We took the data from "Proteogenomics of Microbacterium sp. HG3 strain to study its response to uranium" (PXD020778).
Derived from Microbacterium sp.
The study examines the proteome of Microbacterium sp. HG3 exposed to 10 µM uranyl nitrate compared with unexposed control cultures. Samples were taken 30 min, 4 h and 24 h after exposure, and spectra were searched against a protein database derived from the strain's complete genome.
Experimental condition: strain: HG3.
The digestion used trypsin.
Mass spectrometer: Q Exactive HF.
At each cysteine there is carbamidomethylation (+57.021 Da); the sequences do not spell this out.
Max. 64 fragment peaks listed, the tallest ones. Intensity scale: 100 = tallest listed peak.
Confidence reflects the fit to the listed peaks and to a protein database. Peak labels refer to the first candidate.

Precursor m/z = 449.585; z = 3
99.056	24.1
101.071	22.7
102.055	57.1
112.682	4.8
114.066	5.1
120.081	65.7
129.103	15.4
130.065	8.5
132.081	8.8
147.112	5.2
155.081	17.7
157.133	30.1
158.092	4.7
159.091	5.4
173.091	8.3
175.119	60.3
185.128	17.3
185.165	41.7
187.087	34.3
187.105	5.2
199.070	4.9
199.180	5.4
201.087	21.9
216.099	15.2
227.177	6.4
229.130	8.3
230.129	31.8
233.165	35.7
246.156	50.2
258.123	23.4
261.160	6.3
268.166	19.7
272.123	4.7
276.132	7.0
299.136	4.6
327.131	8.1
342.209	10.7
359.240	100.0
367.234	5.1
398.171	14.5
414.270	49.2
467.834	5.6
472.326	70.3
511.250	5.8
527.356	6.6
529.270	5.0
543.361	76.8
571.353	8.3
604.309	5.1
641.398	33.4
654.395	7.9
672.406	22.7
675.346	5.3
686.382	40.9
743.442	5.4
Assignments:
y1: 175.119
y2: 246.156
y3: 359.240
y4: 472.326
y5: 543.361
y6: 672.406
y7: 743.442
b2: 261.160
b6: 604.309
b7: 675.346
y1-NH3: 158.092
y2-NH3: 229.130
y6-H2O: 654.395
a2: 233.165
internal-AI-CO: 157.133
internal-AE-CO: 173.091
internal-AI: 185.128
internal-IL-CO: 199.180
internal-AE: 201.087
internal-QS: 216.099
internal-IL: 227.177
internal-AAE: 272.123
internal-FQ: 276.132
imm(Q): 101.071
imm(E): 102.055
imm(F): 120.081
Leading candidate: LFQSGAAEAILAR
ID confidence: confident, 99%
Molecular formula: C60H99N17O18; Share of listed intensity explained: 61%; Bonds covered: 8 of 12; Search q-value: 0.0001; Precursor neutral mass: 1345.733 Da; Order taken from the database: L1-F2, Q3-A6